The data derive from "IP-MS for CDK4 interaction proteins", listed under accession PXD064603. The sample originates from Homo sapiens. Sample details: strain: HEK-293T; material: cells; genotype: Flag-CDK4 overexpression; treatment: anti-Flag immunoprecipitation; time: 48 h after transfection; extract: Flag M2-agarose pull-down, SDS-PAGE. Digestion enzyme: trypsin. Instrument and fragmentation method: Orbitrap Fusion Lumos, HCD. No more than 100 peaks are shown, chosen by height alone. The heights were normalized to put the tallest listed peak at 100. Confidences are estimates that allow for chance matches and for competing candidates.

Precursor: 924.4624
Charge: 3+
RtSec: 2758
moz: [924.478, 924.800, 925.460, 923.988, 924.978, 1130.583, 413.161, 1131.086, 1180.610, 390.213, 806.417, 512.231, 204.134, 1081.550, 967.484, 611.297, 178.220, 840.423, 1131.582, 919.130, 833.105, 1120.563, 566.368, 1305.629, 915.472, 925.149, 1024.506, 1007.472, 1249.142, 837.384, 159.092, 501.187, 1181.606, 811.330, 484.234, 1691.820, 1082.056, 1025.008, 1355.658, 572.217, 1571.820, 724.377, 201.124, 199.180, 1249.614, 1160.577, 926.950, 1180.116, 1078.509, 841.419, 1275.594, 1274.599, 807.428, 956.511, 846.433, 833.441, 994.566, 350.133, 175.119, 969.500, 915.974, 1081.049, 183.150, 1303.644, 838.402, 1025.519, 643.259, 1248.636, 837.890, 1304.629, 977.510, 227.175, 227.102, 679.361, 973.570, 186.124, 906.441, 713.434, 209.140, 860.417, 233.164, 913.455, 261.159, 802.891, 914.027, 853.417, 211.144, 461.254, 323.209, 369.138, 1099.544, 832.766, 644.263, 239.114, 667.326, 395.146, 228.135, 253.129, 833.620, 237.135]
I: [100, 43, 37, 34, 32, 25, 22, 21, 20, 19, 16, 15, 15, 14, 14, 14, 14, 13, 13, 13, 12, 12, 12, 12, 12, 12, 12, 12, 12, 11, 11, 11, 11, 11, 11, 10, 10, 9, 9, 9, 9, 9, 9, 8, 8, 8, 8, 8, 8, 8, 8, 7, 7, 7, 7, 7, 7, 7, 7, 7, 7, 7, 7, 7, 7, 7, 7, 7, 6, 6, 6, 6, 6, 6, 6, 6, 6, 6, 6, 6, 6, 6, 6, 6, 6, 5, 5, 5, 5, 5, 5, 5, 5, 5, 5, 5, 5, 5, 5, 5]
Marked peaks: {"204.134": "y2", "390.213": "y3", "461.254": "y4", "806.417": "y7", "1691.820": "y14", "846.433": "y14^2", "1024.506": "y17^2", "1081.049": "y18^2", "1130.583": "y19^2", "1180.116": "y20^2", "1248.636": "y21^2", "832.766": "y21^3", "413.161": "b3", "512.231": "b4", "611.297": "b5", "724.377": "b6", "967.484": "b8", "484.234": "b8^2", "926.950": "b15^2", "186.124": "y2-18", "395.146": "b3-18", "1304.629": "b22-17^2", "159.092": "W immonium", "833.105": "y21^3 13C", "833.441": "y21^3 13C2", "1025.008": "y17^2 13C", "1081.550": "y18^2 13C", "1082.056": "y18^2 13C2", "1131.086": "y19^2 13C", "1131.582": "y19^2 13C2", "1180.610": "y20^2 13C", "1249.142": "y21^2 13C"}
Shortlist: {"C(+71.04)THVVINEITQEEERIPFTAWGK": "70%"}
Observed mass: 2770.365 Da